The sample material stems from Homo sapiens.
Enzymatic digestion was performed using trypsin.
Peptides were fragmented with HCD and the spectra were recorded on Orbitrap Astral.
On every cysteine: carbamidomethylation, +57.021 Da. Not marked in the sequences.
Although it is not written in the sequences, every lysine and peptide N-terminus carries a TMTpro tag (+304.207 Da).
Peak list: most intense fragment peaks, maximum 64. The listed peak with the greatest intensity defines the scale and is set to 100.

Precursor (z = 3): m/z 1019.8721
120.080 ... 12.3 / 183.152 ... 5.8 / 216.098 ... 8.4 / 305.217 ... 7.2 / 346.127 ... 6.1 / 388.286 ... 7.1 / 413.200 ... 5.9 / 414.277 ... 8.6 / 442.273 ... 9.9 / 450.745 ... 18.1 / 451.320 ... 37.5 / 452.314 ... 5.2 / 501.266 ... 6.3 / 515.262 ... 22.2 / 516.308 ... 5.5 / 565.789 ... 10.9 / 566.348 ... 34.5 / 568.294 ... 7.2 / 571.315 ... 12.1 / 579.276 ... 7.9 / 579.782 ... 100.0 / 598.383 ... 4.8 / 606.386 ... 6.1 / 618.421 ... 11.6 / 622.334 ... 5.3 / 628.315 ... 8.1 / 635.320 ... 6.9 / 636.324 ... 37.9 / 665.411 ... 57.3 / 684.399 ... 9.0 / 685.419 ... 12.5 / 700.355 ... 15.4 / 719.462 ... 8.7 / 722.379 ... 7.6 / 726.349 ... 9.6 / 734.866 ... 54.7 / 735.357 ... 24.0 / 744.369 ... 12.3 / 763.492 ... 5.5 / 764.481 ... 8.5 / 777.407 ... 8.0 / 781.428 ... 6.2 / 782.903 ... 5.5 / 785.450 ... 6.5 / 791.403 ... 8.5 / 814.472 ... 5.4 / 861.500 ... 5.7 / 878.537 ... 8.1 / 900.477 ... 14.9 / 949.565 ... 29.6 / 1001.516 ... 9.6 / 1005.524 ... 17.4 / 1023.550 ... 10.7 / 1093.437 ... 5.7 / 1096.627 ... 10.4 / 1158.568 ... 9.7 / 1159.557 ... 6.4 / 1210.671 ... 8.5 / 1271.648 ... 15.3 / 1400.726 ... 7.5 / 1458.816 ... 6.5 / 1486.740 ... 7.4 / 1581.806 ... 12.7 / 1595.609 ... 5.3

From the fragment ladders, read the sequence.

Converting the precursor at m/z 1019.8721 (3+) to neutral mass gives 3056.594 Da.

y fragments, read from the C-terminus, starting with one water and one proton (19.018):
y1 451.320: +432.302 = K(+304.21)
y2 566.348: +115.028 = D
y3 665.411: +99.063 = V
y4 764.481: +99.070 = V
y5 878.537: +114.056 = N
y6 949.565: +71.028 = A
y7 1096.627: +147.062 = F
y8 1210.671: +114.044 = N
Mass difference, last y ion to MH+: 1846.93 = an unread stretch

b series, read from the N-terminus, starting from a proton (1.007):
b1 442.273: +441.266 = H with the terminal +304.21
b2 571.315: +129.042 = E
b3 684.399: +113.084 = L/I
b4 785.450: +101.051 = T
b5 900.477: +115.027 = D
b7 1158.568: +258.091 = maybe E + E
b8 1271.648: +113.080 = L/I
b10 1486.740: +215.092 = tentatively N + T, or Q + S, order unknown

Between the cleavages of b 1486.740 and y 1210.671, by the precursor mass: 361.20 = an unread stretch

Together the steps give HELTD(258.091 Da)L(215.092 Da)(361.20 Da)NFANVVDK, with each open stretch written as its mass. Read L as L or I.

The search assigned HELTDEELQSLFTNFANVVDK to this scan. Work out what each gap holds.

258.091: EE, 258.085 by calculation
215.092: QS, 215.091 by calculation
361.20: LFT, 361.200 by calculation
Peptide mass: 3056.595 Da (calculated).

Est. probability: 99%
Matched peaks: 451.320 = y1, 566.348 = y2, 665.411 = y3, 764.481 = y4, 878.537 = y5, 949.565 = y6, 1096.627 = y7, 1210.671 = y8, 1458.816 = y10, 442.273 = b1, 571.315 = b2, 684.399 = b3, 785.450 = b4, 900.477 = b5, 450.745 = b5²⁺, 515.262 = b6²⁺, 1158.568 = b7, 579.782 = b7²⁺, 1271.648 = b8, 636.324 = b8²⁺, 700.355 = b9²⁺, 1486.740 = b10, 861.500 = y5-NH3, 734.866 = b10-H2O²⁺, 735.357 = b10-NH3²⁺, 1581.806 = b11-H2O, 791.403 = b11-H2O²⁺, 414.277 = a1, 216.098 = int. QS, 346.127 = int. TDE, 120.080 = imm F